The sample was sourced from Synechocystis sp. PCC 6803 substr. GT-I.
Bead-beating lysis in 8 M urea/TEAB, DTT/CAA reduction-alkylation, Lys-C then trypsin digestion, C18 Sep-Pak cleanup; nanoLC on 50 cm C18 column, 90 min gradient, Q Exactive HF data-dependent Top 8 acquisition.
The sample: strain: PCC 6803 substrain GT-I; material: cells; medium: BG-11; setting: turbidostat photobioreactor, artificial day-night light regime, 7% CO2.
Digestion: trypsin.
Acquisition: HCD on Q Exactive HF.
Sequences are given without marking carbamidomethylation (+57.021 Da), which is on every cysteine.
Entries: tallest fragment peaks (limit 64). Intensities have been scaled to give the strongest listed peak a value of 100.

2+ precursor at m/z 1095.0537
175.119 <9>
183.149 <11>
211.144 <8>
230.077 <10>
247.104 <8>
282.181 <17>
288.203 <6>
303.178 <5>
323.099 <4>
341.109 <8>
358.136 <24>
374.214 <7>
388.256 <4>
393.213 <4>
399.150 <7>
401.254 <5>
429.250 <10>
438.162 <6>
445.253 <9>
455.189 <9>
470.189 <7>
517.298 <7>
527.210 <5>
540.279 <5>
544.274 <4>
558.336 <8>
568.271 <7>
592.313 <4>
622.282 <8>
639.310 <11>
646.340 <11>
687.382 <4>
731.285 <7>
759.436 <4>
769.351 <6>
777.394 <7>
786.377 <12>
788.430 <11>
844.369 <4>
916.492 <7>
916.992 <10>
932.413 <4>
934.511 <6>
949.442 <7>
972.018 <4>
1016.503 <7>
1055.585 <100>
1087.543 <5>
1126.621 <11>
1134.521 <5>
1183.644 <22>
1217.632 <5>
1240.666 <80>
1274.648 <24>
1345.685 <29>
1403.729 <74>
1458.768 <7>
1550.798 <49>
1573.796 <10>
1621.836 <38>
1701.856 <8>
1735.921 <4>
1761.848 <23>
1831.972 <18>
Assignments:
  175.12 y1
  303.18 y2
  374.21 y3
  445.25 y4
  558.34 y5
  687.38 y6
  788.43 y7
  1055.59 y10
  1126.62 y11
  1183.64 y12
  1240.67 y13
  1403.73 y14
  1550.80 y15
  1621.84 y16
  1831.97 y18
  916.49 y18^2
  230.08 b2
  358.14 b3
  455.19 b4
  568.27 b5
  639.31 b6
  786.38 b7
  949.44 b8
  1134.52 b11
  341.11 b3-17
  438.16 b4-17
  622.28 b6-17
  769.35 b7-17
  932.41 b8-17
  540.28 a5
  183.15 internal-PI-28
  211.14 internal-PI
  282.18 internal-PIA
  429.25 internal-PIAF
  592.31 internal-PIAFY
  916.99 y18^2 isotope
Proposed peptides:
1. DNQPIAFYGGAPGITELAAQR | 99%
Elemental formula: C97H149N27O31
Bond coverage: 17 of 20
Likely co-fragmented peptide: EATDAGADIAGSEELIEEIQK (2+), giving y3 388.26, y4 517.30, y5 646.34, b8 731.29, b9 844.37, y10 1217.63, y11 1274.65, y12 1345.69, y13 1458.77, y14 1573.80, y16 1701.86